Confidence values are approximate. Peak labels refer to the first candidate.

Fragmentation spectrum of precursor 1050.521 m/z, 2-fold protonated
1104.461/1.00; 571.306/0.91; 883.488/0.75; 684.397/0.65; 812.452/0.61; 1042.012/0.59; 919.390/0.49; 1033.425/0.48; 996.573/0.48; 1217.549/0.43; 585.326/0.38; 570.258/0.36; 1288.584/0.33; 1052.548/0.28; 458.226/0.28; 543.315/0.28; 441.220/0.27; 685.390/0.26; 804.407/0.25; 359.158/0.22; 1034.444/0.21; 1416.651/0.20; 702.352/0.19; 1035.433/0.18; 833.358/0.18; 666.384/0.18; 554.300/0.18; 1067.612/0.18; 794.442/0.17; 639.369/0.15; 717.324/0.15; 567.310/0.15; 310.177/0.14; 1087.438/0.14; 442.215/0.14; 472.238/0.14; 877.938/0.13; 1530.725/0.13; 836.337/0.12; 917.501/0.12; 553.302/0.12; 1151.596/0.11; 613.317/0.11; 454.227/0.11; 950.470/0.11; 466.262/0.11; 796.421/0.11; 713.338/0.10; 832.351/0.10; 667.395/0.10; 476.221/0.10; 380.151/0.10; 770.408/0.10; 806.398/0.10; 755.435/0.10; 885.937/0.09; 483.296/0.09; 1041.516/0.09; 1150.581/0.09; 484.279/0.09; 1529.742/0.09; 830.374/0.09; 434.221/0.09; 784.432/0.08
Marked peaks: y2 +YK 310.177 | y3 +M 441.220 | y4 +E 570.258 | y5 +F 717.324 | y6 +D 832.351 | y7 +S 919.390 | y8 +N 1033.425 | y9 +A 1104.461 | y10 +I 1217.549 | y11 +A 1288.584 | y12 +Q 1416.651 | y13 +L 1529.742 | y15++ +QL 885.937 | y16++ +E 950.470 | b4 458.226 | b5 +L 571.306 | b6 +L 684.397 | b7 +Q 812.452 | b8 +A 883.488 | b9 +I 996.573 | b10 +A 1067.612 | y9-NH3 1087.438 | b5-H2O 553.302 | b6-H2O 666.384 | b7-H2O 794.442 | a5 543.315 | p-H2O++ 1041.516 | p-NH3++ 1042.012 | TEQ internal 359.158 | TEQL internal 472.238 | QLLQ internal 483.296 | EQLL internal 484.279
Peptide call: VTEQLLQAIANSDFEMYK (confidence 0.99)
Mods: none; Elemental formula: C93H146N22O31S; Neutral mass: 2099.027 Da

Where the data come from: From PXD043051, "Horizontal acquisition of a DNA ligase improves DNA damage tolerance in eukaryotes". Source organism: Adineta vaga. Experimental condition: material: whole animal soluble protein extract. Digested with trypsin. Acquisition was done on timsTOF Pro.